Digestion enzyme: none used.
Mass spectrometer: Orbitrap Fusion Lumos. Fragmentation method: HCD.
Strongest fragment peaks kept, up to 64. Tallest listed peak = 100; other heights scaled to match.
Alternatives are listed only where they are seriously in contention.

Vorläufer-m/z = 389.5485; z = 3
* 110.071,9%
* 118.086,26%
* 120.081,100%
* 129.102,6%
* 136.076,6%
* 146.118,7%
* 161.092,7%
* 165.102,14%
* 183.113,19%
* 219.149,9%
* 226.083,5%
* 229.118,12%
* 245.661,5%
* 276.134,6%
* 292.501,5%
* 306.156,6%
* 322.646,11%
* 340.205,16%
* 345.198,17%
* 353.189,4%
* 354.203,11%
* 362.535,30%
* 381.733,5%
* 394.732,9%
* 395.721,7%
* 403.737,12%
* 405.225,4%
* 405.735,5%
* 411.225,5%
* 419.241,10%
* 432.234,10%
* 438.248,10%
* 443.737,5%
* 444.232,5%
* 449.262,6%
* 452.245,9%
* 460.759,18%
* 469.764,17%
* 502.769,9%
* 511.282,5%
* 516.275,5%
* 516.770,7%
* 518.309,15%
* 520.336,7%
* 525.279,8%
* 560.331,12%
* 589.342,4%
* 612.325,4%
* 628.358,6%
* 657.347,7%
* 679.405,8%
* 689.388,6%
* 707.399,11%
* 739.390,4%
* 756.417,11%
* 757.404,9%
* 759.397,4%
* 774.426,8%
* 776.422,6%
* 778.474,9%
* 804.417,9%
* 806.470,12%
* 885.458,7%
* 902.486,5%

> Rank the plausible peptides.
FQRKFVNEV
ID confidence: 99%
Alternatives: none close

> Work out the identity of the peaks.
- F immonium, 120.081
- y1, 118.086
- b7++, 460.759
- b5-H2O++, 345.198
- b4, 560.331
- b6, 806.470
- y2-H2O, 229.118
- b6++, 403.737
- b5, 707.399
- b5++, 354.203
- b3, 432.234
- a6, 778.474
- b6-H2O++, 394.732
- b7-NH3++, 452.245
- b8++, 525.279
- a5, 679.405
- b8-NH3++, 516.770
- b2, 276.134
- b5-H2O, 689.388
- b8-H2O++, 516.275

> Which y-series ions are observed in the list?
y1.

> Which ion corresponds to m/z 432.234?
m/z 432.234 is assigned as b3, that is, the first 3 residues (FQR), charge 1+.

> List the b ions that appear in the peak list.
b2, b3, b4, b5, b6, b7 and b8.